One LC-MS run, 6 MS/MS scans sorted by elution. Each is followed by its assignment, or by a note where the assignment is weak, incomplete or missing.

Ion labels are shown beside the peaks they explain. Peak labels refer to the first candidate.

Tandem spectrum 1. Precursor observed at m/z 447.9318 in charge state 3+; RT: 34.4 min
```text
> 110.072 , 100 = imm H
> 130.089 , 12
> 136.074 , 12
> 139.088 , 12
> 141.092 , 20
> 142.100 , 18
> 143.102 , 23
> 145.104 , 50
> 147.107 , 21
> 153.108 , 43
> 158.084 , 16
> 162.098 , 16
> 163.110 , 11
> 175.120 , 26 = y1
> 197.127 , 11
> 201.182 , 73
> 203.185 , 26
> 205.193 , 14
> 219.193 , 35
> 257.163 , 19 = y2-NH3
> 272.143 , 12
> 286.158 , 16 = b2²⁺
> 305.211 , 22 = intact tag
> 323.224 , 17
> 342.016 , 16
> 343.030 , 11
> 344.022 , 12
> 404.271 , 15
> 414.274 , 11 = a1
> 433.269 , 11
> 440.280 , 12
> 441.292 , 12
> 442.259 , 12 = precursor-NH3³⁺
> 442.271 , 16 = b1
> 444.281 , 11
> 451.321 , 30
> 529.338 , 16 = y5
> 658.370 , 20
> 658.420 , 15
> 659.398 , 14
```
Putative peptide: (+304.21)-HEIEAAIVR (prob. 90%)
Monoisotopic mass: 1340.7719 Da; Cleavages seen: 4 of 8; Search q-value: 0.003; Taxon: Homo sapiens

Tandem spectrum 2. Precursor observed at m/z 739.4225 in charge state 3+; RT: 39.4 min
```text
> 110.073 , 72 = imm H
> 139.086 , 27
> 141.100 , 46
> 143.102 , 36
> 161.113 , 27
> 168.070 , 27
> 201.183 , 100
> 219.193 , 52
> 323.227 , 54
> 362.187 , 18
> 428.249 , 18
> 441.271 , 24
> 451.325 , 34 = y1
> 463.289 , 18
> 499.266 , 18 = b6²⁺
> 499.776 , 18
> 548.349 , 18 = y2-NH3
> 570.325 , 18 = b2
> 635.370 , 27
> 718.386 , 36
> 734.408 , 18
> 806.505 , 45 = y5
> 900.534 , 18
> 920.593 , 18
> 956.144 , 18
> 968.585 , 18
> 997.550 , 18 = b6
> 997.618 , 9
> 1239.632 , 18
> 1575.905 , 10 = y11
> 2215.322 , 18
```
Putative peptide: (+304.21)-HQAQIDHYLGLANK(+304.21) (prob. 90%)
Monoisotopic mass: 2215.2323 Da; Cleavages seen: 5 of 13; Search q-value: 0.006; Taxon: Homo sapiens

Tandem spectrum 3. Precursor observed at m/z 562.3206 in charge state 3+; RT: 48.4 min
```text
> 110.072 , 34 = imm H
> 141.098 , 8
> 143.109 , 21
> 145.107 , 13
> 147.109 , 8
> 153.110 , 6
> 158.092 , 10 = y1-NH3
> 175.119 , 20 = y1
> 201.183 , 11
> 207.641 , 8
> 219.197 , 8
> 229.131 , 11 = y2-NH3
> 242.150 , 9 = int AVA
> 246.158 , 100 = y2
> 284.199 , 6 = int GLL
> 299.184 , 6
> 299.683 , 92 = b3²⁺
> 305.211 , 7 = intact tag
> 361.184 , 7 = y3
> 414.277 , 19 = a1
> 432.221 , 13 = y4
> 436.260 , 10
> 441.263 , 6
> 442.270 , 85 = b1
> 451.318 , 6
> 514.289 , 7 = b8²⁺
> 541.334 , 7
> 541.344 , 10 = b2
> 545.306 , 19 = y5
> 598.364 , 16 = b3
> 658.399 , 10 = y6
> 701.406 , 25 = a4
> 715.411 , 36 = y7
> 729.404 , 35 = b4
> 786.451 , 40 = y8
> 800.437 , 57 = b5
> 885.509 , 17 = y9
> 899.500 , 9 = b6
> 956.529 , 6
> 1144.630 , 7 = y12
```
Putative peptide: (+304.21)-HVGMAVAGLLADAR (prob. 99%)
Monoisotopic mass: 1683.9397 Da; Cleavages seen: 13 of 13; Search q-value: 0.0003; Taxon: Homo sapiens

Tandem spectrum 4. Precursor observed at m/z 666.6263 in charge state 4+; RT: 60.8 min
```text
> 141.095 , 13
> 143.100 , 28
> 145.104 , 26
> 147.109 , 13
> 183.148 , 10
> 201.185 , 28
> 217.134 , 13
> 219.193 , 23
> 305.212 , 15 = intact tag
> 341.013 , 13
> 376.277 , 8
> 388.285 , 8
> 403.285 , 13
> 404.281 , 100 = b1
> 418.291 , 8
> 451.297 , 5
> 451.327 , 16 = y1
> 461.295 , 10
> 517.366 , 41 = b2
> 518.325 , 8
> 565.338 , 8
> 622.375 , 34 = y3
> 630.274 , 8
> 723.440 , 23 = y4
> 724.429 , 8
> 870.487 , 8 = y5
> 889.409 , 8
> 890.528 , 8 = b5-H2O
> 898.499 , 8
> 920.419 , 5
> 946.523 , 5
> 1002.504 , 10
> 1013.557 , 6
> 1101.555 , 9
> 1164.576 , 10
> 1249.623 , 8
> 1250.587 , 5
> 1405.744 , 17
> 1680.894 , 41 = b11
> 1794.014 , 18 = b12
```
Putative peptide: (+304.21)-VLPFFERPDFQLFTGNK(+304.21) (prob. 90%)
Monoisotopic mass: 2662.4733 Da; Cleavages seen: 7 of 16; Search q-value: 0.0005; Taxon: Homo sapiens

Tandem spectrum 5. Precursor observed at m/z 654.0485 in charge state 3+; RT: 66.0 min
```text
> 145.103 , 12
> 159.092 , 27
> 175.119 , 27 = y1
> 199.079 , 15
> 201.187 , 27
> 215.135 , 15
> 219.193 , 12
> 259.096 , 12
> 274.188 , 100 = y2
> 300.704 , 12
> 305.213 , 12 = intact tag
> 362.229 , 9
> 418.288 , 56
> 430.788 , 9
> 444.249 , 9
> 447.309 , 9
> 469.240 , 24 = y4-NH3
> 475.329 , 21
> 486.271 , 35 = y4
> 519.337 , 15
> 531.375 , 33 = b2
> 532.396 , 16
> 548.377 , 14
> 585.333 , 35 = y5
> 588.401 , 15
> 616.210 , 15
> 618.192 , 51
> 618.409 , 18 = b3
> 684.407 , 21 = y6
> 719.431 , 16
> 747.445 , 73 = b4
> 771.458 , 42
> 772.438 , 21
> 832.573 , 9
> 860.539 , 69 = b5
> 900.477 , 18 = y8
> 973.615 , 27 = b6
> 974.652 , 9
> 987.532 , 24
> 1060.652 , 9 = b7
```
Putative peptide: (+304.21)-LISEILSESVVPDVR (prob. 99%)
Monoisotopic mass: 1959.1195 Da; Cleavages seen: 11 of 14; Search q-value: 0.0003; Taxon: Homo sapiens

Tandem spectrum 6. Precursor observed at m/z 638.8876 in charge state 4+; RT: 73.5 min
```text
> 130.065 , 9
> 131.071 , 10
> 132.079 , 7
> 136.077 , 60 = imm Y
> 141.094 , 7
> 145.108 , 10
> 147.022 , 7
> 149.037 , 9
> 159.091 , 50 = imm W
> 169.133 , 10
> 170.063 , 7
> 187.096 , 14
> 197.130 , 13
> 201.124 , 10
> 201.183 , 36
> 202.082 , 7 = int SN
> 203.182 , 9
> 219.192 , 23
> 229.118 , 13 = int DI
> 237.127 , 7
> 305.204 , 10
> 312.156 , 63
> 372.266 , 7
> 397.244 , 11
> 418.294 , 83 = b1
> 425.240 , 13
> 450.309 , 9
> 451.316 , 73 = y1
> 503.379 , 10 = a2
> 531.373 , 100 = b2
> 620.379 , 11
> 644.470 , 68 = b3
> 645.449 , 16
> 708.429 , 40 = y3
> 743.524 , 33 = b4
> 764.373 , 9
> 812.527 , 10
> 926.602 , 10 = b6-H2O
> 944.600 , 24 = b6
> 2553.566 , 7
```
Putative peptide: (+304.21)-LLIVSNPVDILTYVAWK(+304.21) (prob. 80%); (+304.21)-LIIVSNPVDILTYVAWK(+304.21) (prob. 10%)

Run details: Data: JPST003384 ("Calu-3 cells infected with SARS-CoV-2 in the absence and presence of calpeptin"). Source species: Homo sapiens. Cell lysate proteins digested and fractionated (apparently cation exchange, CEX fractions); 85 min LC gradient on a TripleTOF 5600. Experimental condition: strain: Calu-3; material: cells. Proteins were subjected to digestion with trypsin. Tandem mass spectra were obtained on TripleTOF 5600.